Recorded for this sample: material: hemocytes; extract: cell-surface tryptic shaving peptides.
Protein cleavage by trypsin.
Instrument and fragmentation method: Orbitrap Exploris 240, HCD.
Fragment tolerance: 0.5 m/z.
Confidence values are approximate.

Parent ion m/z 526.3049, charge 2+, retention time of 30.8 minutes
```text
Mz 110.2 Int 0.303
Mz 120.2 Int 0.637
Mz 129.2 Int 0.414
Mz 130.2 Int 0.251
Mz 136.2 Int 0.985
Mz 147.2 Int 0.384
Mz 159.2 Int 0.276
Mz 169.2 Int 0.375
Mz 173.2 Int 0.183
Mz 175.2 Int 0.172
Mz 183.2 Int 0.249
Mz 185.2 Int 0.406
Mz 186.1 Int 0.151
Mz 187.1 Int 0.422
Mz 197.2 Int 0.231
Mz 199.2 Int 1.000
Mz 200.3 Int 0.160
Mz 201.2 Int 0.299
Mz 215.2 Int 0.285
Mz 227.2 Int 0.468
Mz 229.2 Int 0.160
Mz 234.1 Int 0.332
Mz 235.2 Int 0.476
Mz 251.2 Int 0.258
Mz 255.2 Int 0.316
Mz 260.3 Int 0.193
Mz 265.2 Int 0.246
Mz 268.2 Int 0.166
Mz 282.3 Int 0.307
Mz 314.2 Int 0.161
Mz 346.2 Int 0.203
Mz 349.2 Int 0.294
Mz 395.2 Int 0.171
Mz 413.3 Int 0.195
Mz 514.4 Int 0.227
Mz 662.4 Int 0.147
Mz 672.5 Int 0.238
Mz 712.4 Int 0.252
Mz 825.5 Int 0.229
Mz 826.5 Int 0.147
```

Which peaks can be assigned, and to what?
- 147.2: y1 +K
- 234.1: y2 +S
- 349.2: y3 +D
- 712.4: y6 +SYI
- 825.5: y7 +L
- 413.3: y7^2
- 227.2: b2 +LI
- 129.2: y1-H2O
- 199.2: a2
- 136.2: immonium Y
- 826.5: y7 M+1

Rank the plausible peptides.
LILSYIDSK
Posterior probability: 99%